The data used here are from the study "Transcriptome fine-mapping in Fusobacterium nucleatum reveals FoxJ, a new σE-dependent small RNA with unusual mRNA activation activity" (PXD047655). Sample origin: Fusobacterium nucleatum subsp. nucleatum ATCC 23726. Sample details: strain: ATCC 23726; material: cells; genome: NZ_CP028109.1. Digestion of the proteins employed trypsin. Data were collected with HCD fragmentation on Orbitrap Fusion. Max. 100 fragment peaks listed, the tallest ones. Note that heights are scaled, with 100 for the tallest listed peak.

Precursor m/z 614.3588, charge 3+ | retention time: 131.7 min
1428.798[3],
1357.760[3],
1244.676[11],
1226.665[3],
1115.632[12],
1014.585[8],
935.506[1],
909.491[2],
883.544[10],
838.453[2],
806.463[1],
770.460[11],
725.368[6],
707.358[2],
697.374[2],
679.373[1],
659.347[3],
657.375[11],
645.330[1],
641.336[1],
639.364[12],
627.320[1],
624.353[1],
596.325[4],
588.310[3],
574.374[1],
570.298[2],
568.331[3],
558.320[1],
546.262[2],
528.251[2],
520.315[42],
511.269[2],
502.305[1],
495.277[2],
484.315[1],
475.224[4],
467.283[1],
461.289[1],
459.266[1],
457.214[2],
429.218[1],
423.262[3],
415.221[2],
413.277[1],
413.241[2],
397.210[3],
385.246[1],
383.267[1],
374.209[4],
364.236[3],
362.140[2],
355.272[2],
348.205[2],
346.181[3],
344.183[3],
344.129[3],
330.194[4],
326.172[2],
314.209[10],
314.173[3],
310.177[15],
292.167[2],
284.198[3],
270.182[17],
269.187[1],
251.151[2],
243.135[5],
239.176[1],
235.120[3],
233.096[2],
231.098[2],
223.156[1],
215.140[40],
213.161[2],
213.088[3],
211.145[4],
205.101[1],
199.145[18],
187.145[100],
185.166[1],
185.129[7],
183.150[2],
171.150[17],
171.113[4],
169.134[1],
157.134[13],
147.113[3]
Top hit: TIVVAIETMILHPIYK, probability 0.99
Chemical formula: C87H145N19O22S | Calculated monoisotopic mass: 1840.0532 Da | Error: +0.7 ppm | Share of listed intensity explained: 86% | Bond coverage: 14 of 15 | Species: Fusobacterium nucleatum | Order taken from the database: T1-I2
Annotated peaks: y1 147.113 | internal-AI-CO 157.134 | internal-VA 171.113 | internal-VV-CO 171.150 | internal-PI-CO 183.150 | internal-AI 185.129 | internal-IV-CO 185.166 | a2 187.145 | internal-VV 199.145 | internal-TM-CO 205.101 | internal-PI 211.145 | internal-ET-H2O 213.088 | internal-IV 213.161 | b2 215.140 | internal-LH-CO 223.156 | internal-ET 231.098 | internal-TM 233.096 | internal-HP 235.120 | internal-IE 243.135 | internal-LH 251.151 | internal-VVA 270.182 | internal-VAI 284.198 | y2-H2O 292.167 | y2 310.177 | internal-AIE 314.173 | b3 314.209 | internal-IET-H2O 326.172 | internal-ETM-H2O 344.129 | internal-IET 344.183 | internal-TMI 346.181 | internal-LHP 348.205 | internal-ETM 362.140 | internal-ILH 364.236 | internal-PIY 374.209 | internal-IVVA 383.267 | internal-VAIE 413.241 | b4 413.277 | internal-AIET 415.221 | y3 423.262 | internal-TMIL 459.266 | internal-ILHP 461.289 | internal-IETM 475.224 | b5 484.315 | internal-MILH 495.277 | y4-H2O 502.305 | internal-HPIY 511.269 | y4 520.315 | y9++ 558.320 | y5 657.375 | y6 770.460 | y7 883.544 | y8 1014.585 | y9 1115.632 | y10-H2O 1226.665 | y10 1244.676 | y11 1357.760 | y12 1428.798